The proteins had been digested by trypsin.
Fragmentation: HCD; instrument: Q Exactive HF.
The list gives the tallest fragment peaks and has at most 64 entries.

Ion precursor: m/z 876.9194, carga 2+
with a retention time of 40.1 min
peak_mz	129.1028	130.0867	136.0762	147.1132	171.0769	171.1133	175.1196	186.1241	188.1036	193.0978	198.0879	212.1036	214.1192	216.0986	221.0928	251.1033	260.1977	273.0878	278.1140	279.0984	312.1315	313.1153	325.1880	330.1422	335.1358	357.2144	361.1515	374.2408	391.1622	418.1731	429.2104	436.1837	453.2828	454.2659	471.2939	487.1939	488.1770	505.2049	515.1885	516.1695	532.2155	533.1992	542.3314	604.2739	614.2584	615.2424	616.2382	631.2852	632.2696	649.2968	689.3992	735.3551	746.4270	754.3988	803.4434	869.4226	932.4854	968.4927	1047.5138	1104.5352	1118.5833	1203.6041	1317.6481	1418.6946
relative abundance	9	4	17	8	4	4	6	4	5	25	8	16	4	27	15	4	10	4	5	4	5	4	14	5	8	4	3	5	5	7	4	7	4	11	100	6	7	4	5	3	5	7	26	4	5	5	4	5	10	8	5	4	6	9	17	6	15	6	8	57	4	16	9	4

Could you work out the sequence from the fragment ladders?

The precursor ion at m/z 876.9194 carries charge 2+, so its neutral mass is 1751.824 Da.

y fragments, read from the C-terminus, starting with one water and one proton (19.018):
y1 147.1132: +128.0954 = K
y2 260.1977: +113.0845 = L/I
y3 374.2408: +114.0431 = N
y4 471.2939: +97.0531 = P
y5 542.3314: +71.0375 = A
y6 689.3992: +147.0678 = F
y7 746.4270: +57.0278 = G
y8 803.4434: +57.0164 = G
y9 932.4854: +129.0420 = E
y10 1047.5138: +115.0284 = D
y11 1104.5352: +57.0214 = G
y12 1203.6041: +99.0689 = V
y13 1317.6481: +114.0440 = N
y14 1418.6946: +101.0465 = T
MH+ minus the last y ion: 334.14 = a stretch that the mass alone does not identify

b ladder as read from the N-terminus, with a proton (1.007) as the base:
b2 221.0928: +220.0855 = a gap (could be G + Y, in either order)
b3 335.1358: +114.0430 = N
b4 436.1837: +101.0479 = T
b6 649.2968: +213.1131 = a gap (could be G + R, or N + V, in either order)

What the steps support is [gap 220.0855]NTNVGDEGGFAPNLK; they leave the rest open. Leu and Ile weigh the same, so both are written L.

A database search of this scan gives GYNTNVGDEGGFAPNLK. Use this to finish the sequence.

220.0855 = GY (calculated 220.085)
Peptide mass: 1751.811 Da (calculated).

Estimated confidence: 99%
Explained peaks: y1-18 (129.1028) | y1-17 (130.0867) | imm Y (136.0762) | y1 (147.1132) | internal NV-28 (186.1241) | internal NT-28 (188.1036) | a2 (193.0978) | internal NT-18 (198.0879) | internal PN (212.1036) | internal NV (214.1192) | internal NT (216.0986) | b2 (221.0928) | y2 (260.1977) | internal YN (278.1140) | internal NTN-18 (312.1315) | internal PNL (325.1880) | internal NTN (330.1422) | b3 (335.1358) | y3-17 (357.2144) | y3 (374.2408) | internal EGGF (391.1622) | b4-18 (418.1731) | internal NTNV (429.2104) | b4 (436.1837) | y4-18 (453.2828) | y4-17 (454.2659) | y4 (471.2939) | b5-18 (532.2155) | b5-17 (533.1992) | y5 (542.3314) | b6-18 (631.2852) | b6-17 (632.2696) | b6 (649.2968) | y6 (689.3992) | y7 (746.4270) | y8 (803.4434) | y9 (932.4854) | y10 (1047.5138) | y11 (1104.5352) | y12 (1203.6041) | y13 (1317.6481) | y14 (1418.6946)